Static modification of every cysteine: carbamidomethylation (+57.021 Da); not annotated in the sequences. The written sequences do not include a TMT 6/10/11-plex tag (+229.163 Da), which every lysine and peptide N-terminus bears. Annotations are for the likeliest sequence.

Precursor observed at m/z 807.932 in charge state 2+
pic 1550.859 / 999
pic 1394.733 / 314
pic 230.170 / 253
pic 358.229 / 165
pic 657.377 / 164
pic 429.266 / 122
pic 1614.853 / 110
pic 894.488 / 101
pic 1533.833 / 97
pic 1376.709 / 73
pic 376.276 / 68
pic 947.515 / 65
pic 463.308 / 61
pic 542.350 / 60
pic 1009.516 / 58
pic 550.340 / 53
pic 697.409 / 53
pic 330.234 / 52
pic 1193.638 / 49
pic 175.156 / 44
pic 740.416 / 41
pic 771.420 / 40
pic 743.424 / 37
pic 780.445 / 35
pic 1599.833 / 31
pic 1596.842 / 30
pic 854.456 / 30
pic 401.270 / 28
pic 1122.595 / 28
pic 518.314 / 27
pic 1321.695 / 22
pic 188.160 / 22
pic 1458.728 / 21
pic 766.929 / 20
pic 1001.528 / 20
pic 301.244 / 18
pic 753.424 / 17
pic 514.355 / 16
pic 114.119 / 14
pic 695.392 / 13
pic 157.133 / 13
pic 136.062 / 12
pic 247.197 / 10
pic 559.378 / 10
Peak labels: 376.276 = y1; 463.308 = y2; 550.340 = y3; 697.409 = y4; 358.229 = b1; 429.266 = b2; 542.350 = b3; 657.377 = b4; 771.420 = b5; 780.445 = y5-CH4SO; 894.488 = y6-CH4SO; 1009.516 = y7-CH4SO; 1122.595 = y8-CH4SO; 1193.638 = y9-CH4SO; 854.456 = b6-CH4SO; 1001.528 = b7-CH4SO; 330.234 = a1; 401.270 = a2; 514.355 = a3; 743.424 = a5; 1614.853 = precursor; 230.170 = intact tag
Peptide call: QALDNM[Oxidation]FSSK
Confidence: 99%
Elemental formula: C64[13C]8H117N15[15N]2O22S
Explained intensity: 46%
Bond coverage: 9 of 9
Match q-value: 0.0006

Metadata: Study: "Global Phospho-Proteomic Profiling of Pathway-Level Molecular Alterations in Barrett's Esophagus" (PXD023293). Derived from Homo sapiens. Sample conditions: material: esophageal biopsy; multiplexed: Barrett's esophagus, paired adjacent normal and non-Barrett's control biopsies. Protease: trypsin. MS/MS acquired on Q Exactive HF-X. Peaks come from MaxQuant's processed lists, in which most multiply charged fragments are given as 1+.